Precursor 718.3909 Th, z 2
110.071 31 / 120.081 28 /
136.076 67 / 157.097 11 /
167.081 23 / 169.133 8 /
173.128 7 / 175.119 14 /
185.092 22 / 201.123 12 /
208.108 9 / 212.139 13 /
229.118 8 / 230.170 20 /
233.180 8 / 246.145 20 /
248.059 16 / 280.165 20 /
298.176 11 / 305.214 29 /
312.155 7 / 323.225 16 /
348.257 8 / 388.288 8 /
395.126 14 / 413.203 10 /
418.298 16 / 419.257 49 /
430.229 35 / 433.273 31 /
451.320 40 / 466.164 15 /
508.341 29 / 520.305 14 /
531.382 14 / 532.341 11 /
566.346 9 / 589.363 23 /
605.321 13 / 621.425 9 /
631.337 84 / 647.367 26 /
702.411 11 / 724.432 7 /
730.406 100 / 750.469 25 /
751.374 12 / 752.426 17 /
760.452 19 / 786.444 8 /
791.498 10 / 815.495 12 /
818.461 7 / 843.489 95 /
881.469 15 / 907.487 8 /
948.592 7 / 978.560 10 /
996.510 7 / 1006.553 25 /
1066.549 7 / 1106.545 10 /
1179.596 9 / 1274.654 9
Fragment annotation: 246.15: y2; 430.23: y4; 419.26: b1; 631.34: b3; 730.41: b4; 843.49: b5; 1006.55: b6; 229.12: y2-NH3; 413.20: y4-NH3; 702.41: a4; 815.50: a5; 978.56: a6; 280.17: internal PSL-H2O; 298.18: internal PSL; 312.16: internal PDV; 136.08: Imm-Y; 305.21: cleaved tag
Suggested sequence: (+304.21)-NPDVLYPSLN
Probability correct: 99%
PTMs: a TMTpro tag on the N-terminus
Molecular formula: C59[13C]7H103N13[15N]2O20
Explained intensity: 46%
Precursor neutral mass: 1434.767 Da
Termini: one end was not made by the enzyme
Residues the ladder does not order: P2-D3, P7-S8, L9-N10

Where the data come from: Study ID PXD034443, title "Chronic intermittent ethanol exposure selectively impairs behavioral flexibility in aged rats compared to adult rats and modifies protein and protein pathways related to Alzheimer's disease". The origin of the sample is Rattus norvegicus. Recorded for this sample: material: hippocampus; time: young adult (8 weeks old at start); tmt mix: ethanol gavage and water gavage rats; fraction: 22. Protein cleavage by trypsin. The peptides were measured on Q Exactive HF.